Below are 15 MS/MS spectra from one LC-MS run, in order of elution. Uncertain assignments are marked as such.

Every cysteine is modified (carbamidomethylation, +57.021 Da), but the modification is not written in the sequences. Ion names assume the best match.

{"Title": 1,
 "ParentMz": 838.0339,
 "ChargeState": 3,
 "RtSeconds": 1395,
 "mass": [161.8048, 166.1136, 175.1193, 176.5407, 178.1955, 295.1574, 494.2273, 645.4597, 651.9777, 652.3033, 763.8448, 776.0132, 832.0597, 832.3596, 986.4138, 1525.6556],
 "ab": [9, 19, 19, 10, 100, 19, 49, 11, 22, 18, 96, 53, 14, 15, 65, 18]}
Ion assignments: 175.12 y1, 166.11 y2^2, 295.16 y4^2, 494.23 y8^2, 763.84 y13^2, 776.01 y21^3, 986.41 b10, 1525.66 b15, 832.36 p-NH3^3
Interpretation: ADAGEDRVGDGPQQEPGEDEERR
Confidence in the match: tentative, 60%
Precursor neutral mass: 2511.080 Da

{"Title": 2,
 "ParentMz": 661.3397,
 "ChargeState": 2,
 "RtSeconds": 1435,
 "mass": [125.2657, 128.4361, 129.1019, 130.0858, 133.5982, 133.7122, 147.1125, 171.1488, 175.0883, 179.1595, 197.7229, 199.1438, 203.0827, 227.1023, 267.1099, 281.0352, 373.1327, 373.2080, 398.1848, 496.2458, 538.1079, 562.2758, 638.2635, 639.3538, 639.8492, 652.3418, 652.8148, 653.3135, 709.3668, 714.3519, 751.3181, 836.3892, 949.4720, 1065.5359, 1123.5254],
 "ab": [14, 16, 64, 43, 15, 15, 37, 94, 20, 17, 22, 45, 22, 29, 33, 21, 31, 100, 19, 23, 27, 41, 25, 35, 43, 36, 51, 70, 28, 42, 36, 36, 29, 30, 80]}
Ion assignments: 147.11 y1, 373.21 y3, 562.28 y9^2, 199.14 b2, 836.39 b7, 949.47 b8, 129.10 y1-H2O, 130.09 y1-NH3, 496.25 y8-NH3^2, 171.15 a2, 227.10 PE internal, 373.13 DQE internal
Interpretation: VVDQEQHLPEK
Confidence in the match: fairly confident, 90%
Modifications: none
Precursor neutral mass: 1320.665 Da

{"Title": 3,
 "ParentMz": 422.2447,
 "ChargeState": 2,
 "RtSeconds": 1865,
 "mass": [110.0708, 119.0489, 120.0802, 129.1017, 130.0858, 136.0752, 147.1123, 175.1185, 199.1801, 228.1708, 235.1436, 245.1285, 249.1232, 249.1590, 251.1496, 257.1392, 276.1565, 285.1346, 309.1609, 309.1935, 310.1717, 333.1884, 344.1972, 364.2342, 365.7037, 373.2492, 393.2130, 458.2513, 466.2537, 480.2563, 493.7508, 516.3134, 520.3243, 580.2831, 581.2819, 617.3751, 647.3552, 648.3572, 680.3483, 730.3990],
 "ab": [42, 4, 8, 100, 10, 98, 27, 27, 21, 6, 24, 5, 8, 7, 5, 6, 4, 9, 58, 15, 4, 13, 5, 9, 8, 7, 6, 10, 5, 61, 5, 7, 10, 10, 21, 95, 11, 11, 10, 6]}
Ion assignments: 175.12 y1, 333.19 y3, 480.26 y4, 309.16 y5^2, 730.40 y6, 365.70 y6^2, 364.23 b3, 199.18 a2, 110.07 imm H, 120.08 imm F
Interpretation: IIHFGTR
Confidence in the match: fairly confident, 85%
Modifications: none
Precursor neutral mass: 842.475 Da

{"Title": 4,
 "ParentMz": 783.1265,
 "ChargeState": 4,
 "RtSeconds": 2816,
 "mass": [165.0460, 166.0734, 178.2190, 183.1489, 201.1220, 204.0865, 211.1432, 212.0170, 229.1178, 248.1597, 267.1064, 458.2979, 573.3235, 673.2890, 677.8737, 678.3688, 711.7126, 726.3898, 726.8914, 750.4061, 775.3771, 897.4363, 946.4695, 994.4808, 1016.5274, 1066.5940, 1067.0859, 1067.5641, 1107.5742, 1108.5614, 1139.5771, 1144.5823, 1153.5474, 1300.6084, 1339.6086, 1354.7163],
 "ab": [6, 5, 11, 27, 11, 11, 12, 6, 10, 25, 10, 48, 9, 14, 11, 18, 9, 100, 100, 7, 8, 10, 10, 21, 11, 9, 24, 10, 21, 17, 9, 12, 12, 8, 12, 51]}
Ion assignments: -
Interpretation: none found
Precursor neutral mass: 3128.477 Da

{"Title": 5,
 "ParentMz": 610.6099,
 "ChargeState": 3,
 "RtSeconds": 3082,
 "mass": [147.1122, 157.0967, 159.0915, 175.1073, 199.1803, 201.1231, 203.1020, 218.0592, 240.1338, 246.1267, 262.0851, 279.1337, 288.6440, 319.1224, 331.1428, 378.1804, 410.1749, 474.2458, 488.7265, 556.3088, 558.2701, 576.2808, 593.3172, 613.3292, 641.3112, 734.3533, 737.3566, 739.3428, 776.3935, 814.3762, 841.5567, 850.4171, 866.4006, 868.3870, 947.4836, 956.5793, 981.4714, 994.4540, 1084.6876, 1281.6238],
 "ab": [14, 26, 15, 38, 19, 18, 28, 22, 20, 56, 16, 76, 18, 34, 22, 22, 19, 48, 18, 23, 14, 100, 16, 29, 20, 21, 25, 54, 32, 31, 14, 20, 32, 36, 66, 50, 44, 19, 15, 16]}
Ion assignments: 147.11 y1, 378.18 y3, 576.28 y5, 288.64 y5^2, 739.34 y6, 868.39 y7, 981.47 y8, 1281.62 y11, 641.31 y11^2, 734.35 y12^2, 203.10 b2, 201.12 y2-NH3, 558.27 y5-H2O, 175.11 a2, 262.09 TC internal, 159.09 imm W
Interpretation: TTCWDGKLEYPTCAK
Confidence in the match: confident, 99%
Modifications: only the fixed ones
Precursor neutral mass: 1828.808 Da

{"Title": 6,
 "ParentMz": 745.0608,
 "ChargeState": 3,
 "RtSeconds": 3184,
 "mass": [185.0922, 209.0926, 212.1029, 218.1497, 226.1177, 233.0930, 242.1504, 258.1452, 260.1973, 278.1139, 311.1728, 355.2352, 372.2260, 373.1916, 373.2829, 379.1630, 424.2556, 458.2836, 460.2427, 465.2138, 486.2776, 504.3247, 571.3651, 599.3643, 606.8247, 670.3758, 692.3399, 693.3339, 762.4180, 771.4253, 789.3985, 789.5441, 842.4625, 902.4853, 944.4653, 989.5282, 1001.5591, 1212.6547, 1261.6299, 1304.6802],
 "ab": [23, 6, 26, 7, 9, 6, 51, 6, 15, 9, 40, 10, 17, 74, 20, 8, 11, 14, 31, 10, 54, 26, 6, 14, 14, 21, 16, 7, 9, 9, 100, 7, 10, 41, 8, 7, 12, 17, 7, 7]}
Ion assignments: 460.24 y4, 670.38 y6, 771.43 y7, 842.46 y8, 762.42 y14^2, 226.12 b2, 258.15 y2-H2O, 209.09 b2-NH3, 692.34 b7-H2O
Interpretation: QPSTAPQPVKEDIATPLPSEK
Confidence in the match: fairly confident, 90%
Modifications: none
Precursor neutral mass: 2232.161 Da

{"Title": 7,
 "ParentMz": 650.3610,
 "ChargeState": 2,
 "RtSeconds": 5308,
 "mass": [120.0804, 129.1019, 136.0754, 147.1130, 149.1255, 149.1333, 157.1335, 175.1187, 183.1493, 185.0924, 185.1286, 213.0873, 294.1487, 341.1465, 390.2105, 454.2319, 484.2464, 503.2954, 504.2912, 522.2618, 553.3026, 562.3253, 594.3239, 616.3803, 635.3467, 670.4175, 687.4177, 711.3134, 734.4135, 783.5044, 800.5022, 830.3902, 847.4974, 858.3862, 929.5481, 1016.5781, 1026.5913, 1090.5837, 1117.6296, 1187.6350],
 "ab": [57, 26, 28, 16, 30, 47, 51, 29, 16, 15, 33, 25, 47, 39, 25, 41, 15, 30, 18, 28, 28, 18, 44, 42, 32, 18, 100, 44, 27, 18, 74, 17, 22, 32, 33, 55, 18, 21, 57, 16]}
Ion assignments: -
Interpretation: no confident match
Precursor neutral mass: 1298.707 Da
Several fragments fit a peptide of similar m/z: IPDQLVILDM[+15.9949]K/2 at m/z 650.86, with 147.11 y1, 294.15 y2, 454.23 b4, 522.26 y4, 635.35 y5, 734.41 y6, 847.50 y7, 1090.58 y9, 1187.64 y10

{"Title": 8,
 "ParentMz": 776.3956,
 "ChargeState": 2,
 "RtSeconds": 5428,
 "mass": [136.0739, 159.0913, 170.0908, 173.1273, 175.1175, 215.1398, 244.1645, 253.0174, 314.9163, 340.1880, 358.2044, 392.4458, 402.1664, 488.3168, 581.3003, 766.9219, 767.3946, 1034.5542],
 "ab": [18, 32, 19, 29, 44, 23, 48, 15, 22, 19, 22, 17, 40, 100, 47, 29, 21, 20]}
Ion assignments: -
Interpretation: not identified
Precursor neutral mass: 1550.777 Da

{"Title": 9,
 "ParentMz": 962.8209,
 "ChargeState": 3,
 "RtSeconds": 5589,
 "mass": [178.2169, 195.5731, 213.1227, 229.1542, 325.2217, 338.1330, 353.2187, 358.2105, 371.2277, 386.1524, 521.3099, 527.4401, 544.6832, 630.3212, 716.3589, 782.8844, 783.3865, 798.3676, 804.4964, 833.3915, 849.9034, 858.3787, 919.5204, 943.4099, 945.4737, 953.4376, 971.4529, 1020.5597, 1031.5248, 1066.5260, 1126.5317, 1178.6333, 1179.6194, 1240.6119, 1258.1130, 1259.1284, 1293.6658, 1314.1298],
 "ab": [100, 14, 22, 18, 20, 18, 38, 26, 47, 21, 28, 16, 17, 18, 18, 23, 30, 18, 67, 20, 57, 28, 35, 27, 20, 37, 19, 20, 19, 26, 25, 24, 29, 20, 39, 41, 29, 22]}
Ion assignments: -
Interpretation: no reliable match
Precursor neutral mass: 2885.441 Da

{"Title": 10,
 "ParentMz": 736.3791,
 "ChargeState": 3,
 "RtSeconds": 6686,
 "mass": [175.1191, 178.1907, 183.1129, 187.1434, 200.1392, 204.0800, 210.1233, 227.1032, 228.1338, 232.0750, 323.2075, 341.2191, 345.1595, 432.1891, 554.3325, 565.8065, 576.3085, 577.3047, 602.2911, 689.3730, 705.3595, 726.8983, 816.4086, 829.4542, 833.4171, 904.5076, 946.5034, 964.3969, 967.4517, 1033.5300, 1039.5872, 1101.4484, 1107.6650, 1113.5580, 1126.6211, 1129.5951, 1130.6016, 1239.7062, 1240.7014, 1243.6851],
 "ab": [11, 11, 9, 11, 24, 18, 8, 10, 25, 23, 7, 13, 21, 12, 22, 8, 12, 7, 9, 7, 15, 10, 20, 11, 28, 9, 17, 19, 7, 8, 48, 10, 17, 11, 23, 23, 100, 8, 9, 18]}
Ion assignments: -
Interpretation: no peptide assigned
Precursor neutral mass: 2206.115 Da

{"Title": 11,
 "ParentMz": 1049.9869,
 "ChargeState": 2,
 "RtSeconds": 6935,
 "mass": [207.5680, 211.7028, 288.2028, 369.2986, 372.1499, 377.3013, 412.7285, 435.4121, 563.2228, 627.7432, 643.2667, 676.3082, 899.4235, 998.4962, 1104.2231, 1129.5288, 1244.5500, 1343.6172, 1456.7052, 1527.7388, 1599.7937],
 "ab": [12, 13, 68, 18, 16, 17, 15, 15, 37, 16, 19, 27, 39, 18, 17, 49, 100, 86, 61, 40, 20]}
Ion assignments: -
Interpretation: no confident match
Precursor neutral mass: 2097.959 Da

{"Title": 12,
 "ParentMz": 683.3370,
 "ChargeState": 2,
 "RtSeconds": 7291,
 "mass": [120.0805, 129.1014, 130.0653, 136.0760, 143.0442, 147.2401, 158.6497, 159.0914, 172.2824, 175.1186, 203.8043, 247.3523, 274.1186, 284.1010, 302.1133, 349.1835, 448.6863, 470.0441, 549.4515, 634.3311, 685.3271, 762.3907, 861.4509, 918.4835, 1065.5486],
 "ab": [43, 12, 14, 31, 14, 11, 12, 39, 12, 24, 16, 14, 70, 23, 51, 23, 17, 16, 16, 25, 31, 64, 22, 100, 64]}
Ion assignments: -
Interpretation: no reliable match
Precursor neutral mass: 1364.659 Da
Several fragments fit a peptide of similar m/z: DWFGVQWVSSR/2 at m/z 683.83, with 175.12 y1, 302.11 b2, 349.18 y3, 634.33 y5, 762.39 y6, 918.48 y8, 1065.55 y9

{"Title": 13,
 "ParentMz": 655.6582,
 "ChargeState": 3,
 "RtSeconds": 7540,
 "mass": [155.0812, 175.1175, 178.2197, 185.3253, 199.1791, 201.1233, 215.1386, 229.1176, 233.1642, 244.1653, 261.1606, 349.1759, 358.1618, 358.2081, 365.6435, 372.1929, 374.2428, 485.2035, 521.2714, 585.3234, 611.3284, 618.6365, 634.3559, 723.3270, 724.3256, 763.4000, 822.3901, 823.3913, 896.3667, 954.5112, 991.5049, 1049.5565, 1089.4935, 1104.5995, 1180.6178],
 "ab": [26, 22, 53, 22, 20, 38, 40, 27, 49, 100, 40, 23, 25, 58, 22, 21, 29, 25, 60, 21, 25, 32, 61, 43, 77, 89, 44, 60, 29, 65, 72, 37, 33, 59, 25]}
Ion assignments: 244.17 y2, 358.21 y3, 521.27 y4, 634.36 y5, 763.40 y6, 991.50 y8, 1104.60 y9, 1089.49 b10, 358.16 DLE internal
Interpretation: NGDTCVTLLDLELYNPK
Confidence in the match: confident, 99%
Modifications: only the fixed ones
Precursor neutral mass: 1963.953 Da

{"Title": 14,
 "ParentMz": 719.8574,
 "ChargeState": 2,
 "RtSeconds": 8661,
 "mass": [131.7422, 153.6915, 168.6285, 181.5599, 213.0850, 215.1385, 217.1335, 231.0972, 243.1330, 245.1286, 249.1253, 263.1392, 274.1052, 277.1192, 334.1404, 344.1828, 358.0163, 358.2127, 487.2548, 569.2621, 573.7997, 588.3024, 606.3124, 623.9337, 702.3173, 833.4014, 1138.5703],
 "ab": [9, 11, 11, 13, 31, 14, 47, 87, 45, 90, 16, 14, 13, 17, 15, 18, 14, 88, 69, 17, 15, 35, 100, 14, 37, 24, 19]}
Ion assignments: -
Interpretation: unknown
Precursor neutral mass: 1437.700 Da

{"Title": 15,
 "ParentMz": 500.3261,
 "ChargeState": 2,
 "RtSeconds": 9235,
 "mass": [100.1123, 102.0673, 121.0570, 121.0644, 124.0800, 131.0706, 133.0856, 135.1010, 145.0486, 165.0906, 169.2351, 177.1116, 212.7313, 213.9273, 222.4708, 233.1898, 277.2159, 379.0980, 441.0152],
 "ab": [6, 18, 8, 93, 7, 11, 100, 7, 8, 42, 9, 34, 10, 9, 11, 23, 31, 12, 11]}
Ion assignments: -
Interpretation: no peptide assigned
Precursor neutral mass: 998.638 Da

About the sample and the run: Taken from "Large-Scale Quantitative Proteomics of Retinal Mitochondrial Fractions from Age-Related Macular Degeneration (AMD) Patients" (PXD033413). Sampled organism(s): Homo sapiens. Label-free quantitative proteomics of organelle (mitochondria)-enriched fractions of retinal pigment epithelium from human donor eyes, comparing donors without AMD (Minnesota Grading System stage 1) with donors with early AMD (stage 2). The aim is to find dysregulation of the RPE mitochondrial proteome during the transition from healthy aging to early AMD. Digestion was done with trypsin. Instrument = Orbitrap Fusion Lumos.